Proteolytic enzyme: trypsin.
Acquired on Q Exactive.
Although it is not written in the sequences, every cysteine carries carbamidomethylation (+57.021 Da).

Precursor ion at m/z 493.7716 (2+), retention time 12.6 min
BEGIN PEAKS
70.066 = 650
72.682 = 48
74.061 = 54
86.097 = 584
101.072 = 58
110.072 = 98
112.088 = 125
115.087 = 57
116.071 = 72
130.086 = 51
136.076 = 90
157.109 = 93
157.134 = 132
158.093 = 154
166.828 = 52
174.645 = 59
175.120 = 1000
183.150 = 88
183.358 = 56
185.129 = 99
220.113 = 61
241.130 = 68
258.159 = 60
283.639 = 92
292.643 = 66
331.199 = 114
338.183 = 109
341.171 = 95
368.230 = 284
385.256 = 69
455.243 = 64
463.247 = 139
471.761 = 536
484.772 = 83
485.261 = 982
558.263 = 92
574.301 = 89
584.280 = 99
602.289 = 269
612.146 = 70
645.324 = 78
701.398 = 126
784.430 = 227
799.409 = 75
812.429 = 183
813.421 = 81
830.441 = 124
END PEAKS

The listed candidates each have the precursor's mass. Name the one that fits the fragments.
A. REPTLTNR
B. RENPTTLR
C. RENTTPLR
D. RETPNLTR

C

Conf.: very strong
Fragment assignments:
70.066	immonium P
74.061	immonium T
86.097	immonium L/I
112.088	immonium R-NH3
157.109	y1-H2O
158.093	y1-NH3
175.120	y1
258.159	a2
292.643	b5-H2O++
341.171	b6-H2O++
368.230	y3-NH3
385.256	y3
484.772	prec-H2O++
485.261	prec-NH3++
574.301	a5
584.280	b5-H2O
602.289	b5
701.398	y6
784.430	a7
812.429	b7
813.421	y7-NH3
830.441	y7